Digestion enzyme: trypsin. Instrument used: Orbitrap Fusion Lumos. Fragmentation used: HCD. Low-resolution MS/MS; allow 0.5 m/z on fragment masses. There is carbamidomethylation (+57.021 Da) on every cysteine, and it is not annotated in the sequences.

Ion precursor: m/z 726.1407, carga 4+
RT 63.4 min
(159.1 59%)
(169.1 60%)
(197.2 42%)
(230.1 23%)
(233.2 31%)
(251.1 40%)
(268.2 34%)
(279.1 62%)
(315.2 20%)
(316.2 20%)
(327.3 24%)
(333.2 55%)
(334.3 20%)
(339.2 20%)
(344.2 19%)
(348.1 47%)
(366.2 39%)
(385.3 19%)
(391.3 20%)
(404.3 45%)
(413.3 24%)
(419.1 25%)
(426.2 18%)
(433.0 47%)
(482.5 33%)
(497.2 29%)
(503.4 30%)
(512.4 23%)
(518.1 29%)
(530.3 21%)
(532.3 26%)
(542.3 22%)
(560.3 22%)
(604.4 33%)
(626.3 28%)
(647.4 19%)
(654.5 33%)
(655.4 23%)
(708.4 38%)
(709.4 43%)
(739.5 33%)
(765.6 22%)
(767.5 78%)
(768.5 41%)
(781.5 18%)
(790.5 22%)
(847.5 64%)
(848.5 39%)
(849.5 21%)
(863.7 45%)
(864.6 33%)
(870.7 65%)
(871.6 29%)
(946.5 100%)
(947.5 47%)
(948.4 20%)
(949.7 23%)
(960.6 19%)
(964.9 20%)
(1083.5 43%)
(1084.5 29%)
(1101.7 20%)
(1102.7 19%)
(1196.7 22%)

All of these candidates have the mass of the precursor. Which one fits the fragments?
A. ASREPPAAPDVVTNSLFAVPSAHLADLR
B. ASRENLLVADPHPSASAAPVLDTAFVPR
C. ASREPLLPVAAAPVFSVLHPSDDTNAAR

Answer: C
In terms of matched b and y ions, the counts are 9 for A, 3 for B and 19 for C.

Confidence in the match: 99%
Fragment matches:
y5	532.3
y6	647.4
y9	946.5
y10	1083.5
y10++	542.3
y11	1196.7
y14++	765.6
y16++	863.7
b2	159.1
b3	315.2
b6	654.5
b7	767.5
b8++	433.0
b9++	482.5
b10++	518.1
y4-H2O	413.3
b4-H2O	426.2
b8-NH3	847.5
b7 iso1	768.5
b8-NH3 iso1	848.5
y9 iso1	947.5
y10 iso1	1084.5